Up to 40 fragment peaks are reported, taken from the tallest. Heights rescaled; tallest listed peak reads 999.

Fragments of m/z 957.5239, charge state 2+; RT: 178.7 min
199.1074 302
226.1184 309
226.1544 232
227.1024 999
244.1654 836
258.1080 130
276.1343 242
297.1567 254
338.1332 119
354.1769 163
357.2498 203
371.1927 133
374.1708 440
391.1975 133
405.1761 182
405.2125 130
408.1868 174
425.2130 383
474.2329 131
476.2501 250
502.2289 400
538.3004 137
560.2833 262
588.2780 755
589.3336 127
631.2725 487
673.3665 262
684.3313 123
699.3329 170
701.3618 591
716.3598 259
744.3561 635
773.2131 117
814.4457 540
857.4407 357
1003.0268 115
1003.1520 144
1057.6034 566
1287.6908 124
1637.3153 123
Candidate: PEFQELLPQAGAYIIPK [0.99]
Chemical formula: C91H140N20O25; Calculated monoisotopic mass: 1913.0299 Da; Error: +1.8 ppm; Intensity explained: 71%; Backbone bonds with an ion: 8 of 16; Protein: Dihydrolipoamide acetyltransferase, putative (CT0524, Q8KF08); Species: Chlorobaculum tepidum; Measured neutral mass: 1913.033 Da; Specificity: one end was not made by the enzyme
Labelled peaks: 227.10 is b2, 244.17 is y2, 588.28 is internal PQAGAY, 744.36 is b6, 1057.60 is y10, 631.27 is b5, 374.17 is b3, 502.23 is b4, 425.21 is internal PQAGA, 857.44 is b7, 226.12 is internal PQ, 199.11 is a2, 716.36 is a6, 297.16 is internal PQA, 276.13 is internal FQ, 226.15 is y2-H2O, 357.25 is y3, 405.18 is internal EFQ, 354.18 is internal PQAG, 371.19 is internal QEL, 474.23 is a4, 405.21 is internal GAYI, 258.11 is internal QE

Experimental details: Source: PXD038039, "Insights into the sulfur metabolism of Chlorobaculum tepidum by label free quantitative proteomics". This one is from Chlorobaculum tepidum TLS. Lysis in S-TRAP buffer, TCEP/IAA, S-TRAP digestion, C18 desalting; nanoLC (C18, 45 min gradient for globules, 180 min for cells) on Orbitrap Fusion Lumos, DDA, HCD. Enzyme used for proteolysis: trypsin. The data were collected using HCD fragmentation.